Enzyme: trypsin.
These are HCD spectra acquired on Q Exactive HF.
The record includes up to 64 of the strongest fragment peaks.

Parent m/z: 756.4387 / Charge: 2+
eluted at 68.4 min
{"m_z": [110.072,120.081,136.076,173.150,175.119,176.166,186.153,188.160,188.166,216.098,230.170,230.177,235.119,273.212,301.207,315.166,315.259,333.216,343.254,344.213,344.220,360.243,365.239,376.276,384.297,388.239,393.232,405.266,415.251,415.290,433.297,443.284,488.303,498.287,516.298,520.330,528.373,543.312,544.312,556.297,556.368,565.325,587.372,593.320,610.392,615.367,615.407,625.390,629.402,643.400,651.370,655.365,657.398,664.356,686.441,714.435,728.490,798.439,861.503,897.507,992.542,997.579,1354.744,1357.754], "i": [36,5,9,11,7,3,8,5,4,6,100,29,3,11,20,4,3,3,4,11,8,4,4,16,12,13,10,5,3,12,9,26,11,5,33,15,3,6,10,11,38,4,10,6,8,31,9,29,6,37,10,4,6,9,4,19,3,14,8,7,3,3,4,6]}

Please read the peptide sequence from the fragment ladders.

The precursor at m/z 756.4387 with charge 2+ has a neutral mass of 1510.863 Da.

The y ladder begins at 19.018 (water plus a proton) and is read from the C-terminus:
y1 376.276: +357.258 = K(+229.16)
y2 433.297: +57.021 = G
y3 520.330: +87.033 = S
y4 651.370: +131.040 = M
y5 798.439: +147.069 = F
y6 897.507: +99.068 = V
Taking the last y ion from MH+ leaves 614.36 = an unread stretch

b series, read from the N-terminus, beginning at a proton (1.007):
b1 301.207: +300.200 = A with the terminal +229.16
b2 388.239: +87.032 = S
b3 516.298: +128.059 = Q
b4 615.367: +99.069 = V
b5 714.435: +99.068 = V
b6 861.503: +147.068 = F
b7 992.542: +131.039 = M
Subtracting water and the last b ion from MH+: 501.32 = an unread stretch

We match the spectrum to [+229.1629]-ASQVVFMSGK[+229.1629], calculated mass 1510.858 Da.

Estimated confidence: 99%
Assigned peaks:
120.081,Imm-F
230.170,intact tag
273.212,a1
301.207,b1
315.166,int SQV
360.243,a2
376.276,y1
388.239,b2
433.297,y2
488.303,a3
498.287,b3-H2O
516.298,b3
520.330,y3
587.372,a4
615.367,b4
651.370,y4
686.441,a5
714.435,b5
798.439,y5
861.503,b6
897.507,y6
992.542,b7